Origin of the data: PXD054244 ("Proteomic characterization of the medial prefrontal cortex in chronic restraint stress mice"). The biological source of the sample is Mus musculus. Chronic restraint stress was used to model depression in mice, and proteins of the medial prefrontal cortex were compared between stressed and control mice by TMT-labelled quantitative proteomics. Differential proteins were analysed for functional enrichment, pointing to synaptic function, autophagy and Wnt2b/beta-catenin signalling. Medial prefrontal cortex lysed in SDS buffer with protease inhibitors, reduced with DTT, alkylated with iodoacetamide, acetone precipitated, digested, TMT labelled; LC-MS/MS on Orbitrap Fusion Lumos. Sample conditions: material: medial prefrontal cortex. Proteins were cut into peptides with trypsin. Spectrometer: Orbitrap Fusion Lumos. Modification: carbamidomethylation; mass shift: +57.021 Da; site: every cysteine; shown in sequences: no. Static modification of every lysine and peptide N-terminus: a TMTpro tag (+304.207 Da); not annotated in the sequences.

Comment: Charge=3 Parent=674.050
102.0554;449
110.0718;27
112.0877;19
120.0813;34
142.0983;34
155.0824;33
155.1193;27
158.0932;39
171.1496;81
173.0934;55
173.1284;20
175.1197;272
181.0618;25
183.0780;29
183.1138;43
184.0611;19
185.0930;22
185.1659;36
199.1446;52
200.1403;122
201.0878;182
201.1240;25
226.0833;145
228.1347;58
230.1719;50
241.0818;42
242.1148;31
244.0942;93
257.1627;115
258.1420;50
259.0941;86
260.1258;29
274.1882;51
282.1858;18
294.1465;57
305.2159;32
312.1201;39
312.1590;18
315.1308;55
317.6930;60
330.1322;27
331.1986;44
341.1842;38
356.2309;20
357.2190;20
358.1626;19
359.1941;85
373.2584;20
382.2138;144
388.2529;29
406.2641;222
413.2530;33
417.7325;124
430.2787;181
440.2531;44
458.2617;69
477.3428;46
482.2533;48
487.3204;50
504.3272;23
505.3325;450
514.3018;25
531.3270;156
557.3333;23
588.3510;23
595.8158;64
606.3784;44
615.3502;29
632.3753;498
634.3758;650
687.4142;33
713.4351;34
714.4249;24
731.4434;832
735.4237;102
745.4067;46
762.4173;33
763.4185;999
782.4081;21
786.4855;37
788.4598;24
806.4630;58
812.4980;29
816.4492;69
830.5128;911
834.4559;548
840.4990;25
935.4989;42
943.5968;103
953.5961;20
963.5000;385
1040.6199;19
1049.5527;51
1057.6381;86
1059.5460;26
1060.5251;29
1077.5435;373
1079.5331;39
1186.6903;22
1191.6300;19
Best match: TVEEAENIVVTTGVVR, confident
Mods: only the fixed ones
Formula: C81[13C]7H151N21[15N]2O30
Calculated monoisotopic mass: 2019.1173 Da
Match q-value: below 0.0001
Fragment assignments: {"175.1197": "y1", "274.1882": "y2", "373.2584": "y3", "430.2787": "y4", "531.3270": "y5", "632.3753": "y6", "731.4434": "y7", "830.5128": "y8", "943.5968": "y9", "1057.6381": "y10", "1186.6903": "y11", "406.2641": "b1", "505.3325": "b2", "634.3758": "b3", "763.4185": "b4", "834.4559": "b5", "963.5000": "b6", "1077.5435": "b7", "158.0932": "y1-NH3", "257.1627": "y2-NH3", "356.2309": "y3-NH3", "413.2530": "y4-NH3", "514.3018": "y5-NH3", "615.3502": "y6-NH3", "713.4351": "y7-H2O", "357.2190": "y7-H2O(2+)", "812.4980": "y8-H2O", "1040.6199": "y10-NH3", "487.3204": "b2-H2O", "745.4067": "b4-H2O", "816.4492": "b5-H2O", "1060.5251": "b7-NH3", "477.3428": "a2", "606.3784": "a3", "735.4237": "a4", "806.4630": "a5", "935.4989": "a6", "1049.5527": "a7", "171.1496": "internal-VV-CO", "173.0934": "internal-EA-CO", "173.1284": "internal-VT-CO", "183.0780": "internal-EA-H2O", "183.1138": "internal-VT-H2O", "199.1446": "internal-VV", "200.1403": "internal-NI-CO", "201.0878": "internal-EA", "201.1240": "internal-VT", "226.0833": "internal-EN-H2O", "228.1347": "internal-NI", "241.0818": "internal-EE-H2O", "242.1148": "internal-TTG-H2O", "244.0942": "internal-EN", "259.0941": "internal-EE", "260.1258": "internal-TTG", "312.1201": "internal-EEA-H2O", "315.1308": "internal-AEN", "330.1322": "internal-EEA", "358.1626": "internal-VEE", "359.1941": "internal-VTTG", "102.0554": "Imm-E", "112.0877": "Imm-R-NH3", "305.2159": "cleaved tag"}